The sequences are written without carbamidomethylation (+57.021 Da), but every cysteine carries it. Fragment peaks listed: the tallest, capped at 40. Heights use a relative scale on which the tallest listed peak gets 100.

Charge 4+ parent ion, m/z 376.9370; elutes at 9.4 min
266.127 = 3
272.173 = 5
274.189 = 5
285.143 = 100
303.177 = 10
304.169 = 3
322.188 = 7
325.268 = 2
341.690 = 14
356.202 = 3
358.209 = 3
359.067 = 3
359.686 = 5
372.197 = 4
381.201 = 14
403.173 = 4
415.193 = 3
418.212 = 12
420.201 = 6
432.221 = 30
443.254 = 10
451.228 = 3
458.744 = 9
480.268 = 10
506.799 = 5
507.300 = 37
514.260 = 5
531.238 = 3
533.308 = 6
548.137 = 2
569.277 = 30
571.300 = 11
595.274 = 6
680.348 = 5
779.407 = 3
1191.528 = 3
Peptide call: YAEPQHVAEHAPR
Assignment confidence: 0.99
Lower-ranked matches: none
Calculated mass: 1503.7219 Da
Precursor error: -2.0 ppm
Bond coverage: 6 of 12
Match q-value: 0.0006
Measured neutral mass: 1503.719 Da
Order taken from the database: Y1-E3, P4-Q5, A8-E9, H10-A11, P12-R13
Ions assigned:
266.127 = 3 ?
272.173 = 5 y2
274.189 = 5 ?
285.143 = 100 ?
303.177 = 10 ?
304.169 = 3 ?
322.188 = 7 ?
325.268 = 2 ?
341.690 = 14 ?
356.202 = 3 ?
358.209 = 3 ?
359.067 = 3 ?
359.686 = 5 ?
372.197 = 4 ?
381.201 = 14 y10^3+
403.173 = 4 ?
415.193 = 3 ?
418.212 = 12 ?
420.201 = 6 ?
432.221 = 30 ?
443.254 = 10 ?
451.228 = 3 ?
458.744 = 9 y8^2+
480.268 = 10 y4
506.799 = 5 ?
507.300 = 37 ?
514.260 = 5 y9-17^2+
531.238 = 3 ?
533.308 = 6 ?
548.137 = 2 ?
569.277 = 30 ?
571.300 = 11 y10^2+
595.274 = 6 ?
680.348 = 5 y6
779.407 = 3 y7
1191.528 = 3 ?

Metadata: Proteins were proteolysed with trypsin. Spectra were acquired by HCD fragmentation; the instrument was Orbitrap Exploris 480.